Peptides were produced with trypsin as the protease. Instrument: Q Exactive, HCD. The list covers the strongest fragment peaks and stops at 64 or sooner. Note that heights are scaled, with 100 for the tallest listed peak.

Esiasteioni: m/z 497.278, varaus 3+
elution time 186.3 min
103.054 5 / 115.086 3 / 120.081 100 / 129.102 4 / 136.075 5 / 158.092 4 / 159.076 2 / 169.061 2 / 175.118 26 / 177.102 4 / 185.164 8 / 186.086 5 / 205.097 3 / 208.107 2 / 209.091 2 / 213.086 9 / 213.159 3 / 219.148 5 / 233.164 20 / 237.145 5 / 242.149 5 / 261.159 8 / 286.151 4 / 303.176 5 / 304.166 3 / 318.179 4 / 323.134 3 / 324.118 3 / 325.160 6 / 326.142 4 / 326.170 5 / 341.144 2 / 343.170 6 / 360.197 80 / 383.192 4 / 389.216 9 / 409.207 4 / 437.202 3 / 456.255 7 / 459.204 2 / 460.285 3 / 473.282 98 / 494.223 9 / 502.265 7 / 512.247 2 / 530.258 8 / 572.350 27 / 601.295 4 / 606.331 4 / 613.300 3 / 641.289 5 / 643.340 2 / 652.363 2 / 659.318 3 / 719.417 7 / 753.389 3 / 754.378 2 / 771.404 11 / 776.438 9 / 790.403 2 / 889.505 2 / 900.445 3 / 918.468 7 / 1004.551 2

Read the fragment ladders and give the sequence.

Converting the precursor at m/z 497.278 (3+) to neutral mass gives 1488.812 Da.

The y ladder begins at 19.018 (water plus a proton) and is read from the C-terminus:
y1 175.118: +156.100 = R
y2 303.176: +128.058 = Q
y3 360.197: +57.021 = G
y4 473.282: +113.085 = L/I
y5 572.350: +99.068 = V
y6 719.417: +147.067 = F
y7 776.438: +57.021 = G
y9 1004.551: +228.113 = a gap (could be D + L/I, or E + V, or M + P, in either order)
From the end of the y ladder to the whole peptide (MH+): 485.27 = residues not identified by this step

b series from the N-terminal end, starting value H+ (1.007):
b2 261.159: +260.152 = a gap (could be F + L/I, in either order)
b3 389.216: +128.057 = Q
b5 601.295: +212.079 = a gap (could be D + P, in either order)
b7 771.404: +170.109 = a gap (could be A + V, or G + L/I, in either order)
b8 918.468: +147.064 = F

The complement of y 1004.551 lies 97.06 from b 389.216: P
The complement of y 1004.551 lies 115.02 from b 601.295: D
The complement of y 776.438 lies 113.09 from b 601.295: L/I

These singly charged ions give only part of the sequence: (260.152 Da)QPDLGFVLGQR. L is written for L/I.

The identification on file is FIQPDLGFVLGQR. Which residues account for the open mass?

260.152: FI, 260.152 by calculation
The whole peptide comes to 1488.809 Da, against 1488.812 measured.

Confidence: confident, 99%
Peaks accounted for: 120.081 (Imm-F), 473.282 (y4), 360.197 (y3), 572.350 (y5), 175.118 (y1), 233.164 (a2), 771.404 (b7), 213.086 (internal PD), 389.216 (b3), 776.438 (y7), 185.164 (internal VL-CO), 261.159 (b2), 530.258 (internal PDLGF), 918.468 (b8), 456.255 (y4-NH3), 719.417 (y6), 343.170 (y3-NH3), 326.170 (internal PDL), 303.176 (y2), 237.145 (y4++), 242.149 (internal IQ), 186.086 (internal GQ), 158.092 (y1-NH3), 383.192 (internal PDLG), 177.102 (internal GF-CO), 318.179 (internal LGF), 286.151 (y2-NH3), 606.331 (y11-H2O++), 601.295 (b5), 213.159 (internal VL), 304.166 (internal GFV), 205.097 (internal GF), 753.389 (b7-H2O), 754.378 (b7-NH3), 1004.551 (y9), 341.144 (internal QPD)